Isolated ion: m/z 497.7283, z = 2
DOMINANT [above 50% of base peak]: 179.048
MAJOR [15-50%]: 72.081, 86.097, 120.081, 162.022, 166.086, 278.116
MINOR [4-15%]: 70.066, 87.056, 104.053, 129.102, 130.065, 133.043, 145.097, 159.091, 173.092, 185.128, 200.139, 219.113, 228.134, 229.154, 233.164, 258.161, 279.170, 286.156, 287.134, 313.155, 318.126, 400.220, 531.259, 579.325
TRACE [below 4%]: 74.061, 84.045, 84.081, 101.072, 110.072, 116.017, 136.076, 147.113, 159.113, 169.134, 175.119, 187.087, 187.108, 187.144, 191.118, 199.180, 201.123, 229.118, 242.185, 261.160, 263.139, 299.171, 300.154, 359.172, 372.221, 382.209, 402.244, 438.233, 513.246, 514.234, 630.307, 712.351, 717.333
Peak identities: {"y(1) +C[Carbamidomethyl]": 179.048, "y(2) +V": 278.116, "b(2) +TA": 173.092, "b(3) +N": 287.134, "b(4) +L": 400.220, "b(5) +M": 531.259, "b(6) +W": 717.333, "b(4)-18": 382.209, "b(5)-18": 513.246, "b(5)-17": 514.234, "a(1)": 74.061, "a(2)": 145.097, "a(4)": 372.221, "internal-NL-28": 200.139, "internal-NL": 228.134, "internal-WV-28": 258.161, "internal-WV": 286.156, "internal-ANL": 299.171, "internal-MW": 318.126, "internal-NLM": 359.172, "imm. V": 72.081, "imm. L/I": 86.097, "imm. N": 87.056, "imm. M": 104.053, "imm. C(cam)": 133.043, "imm. W": 159.091}
Proposed peptide: TANLMWVC[Carbamidomethyl], confident
Formula: C43H67N11O12S2
Calculated mass: 993.4412 Da
Precursor error: +0.8 ppm
Share of listed intensity explained: 59%
Backbone bonds with an ion: 6 of 7
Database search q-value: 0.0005
Source protein: Uncharacterized protein (PSYICH_LOCUS75, A0A9P0G6J4)
Protein's organism: Psylliodes chrysocephalus
Observed mass: 993.442 Da
Cleavage: one end was not made by the enzyme

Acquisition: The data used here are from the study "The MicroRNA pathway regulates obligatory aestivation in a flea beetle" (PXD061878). Sample source (organism): Psylliodes chrysocephalus. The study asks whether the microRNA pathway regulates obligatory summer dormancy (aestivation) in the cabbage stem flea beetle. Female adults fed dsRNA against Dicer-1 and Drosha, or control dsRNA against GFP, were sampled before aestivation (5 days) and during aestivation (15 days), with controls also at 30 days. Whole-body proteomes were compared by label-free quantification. Conditions of this sample: material: whole body, adult females (pool of 4). The digest was prepared with trypsin. Instrument: Q Exactive; fragmentation: HCD.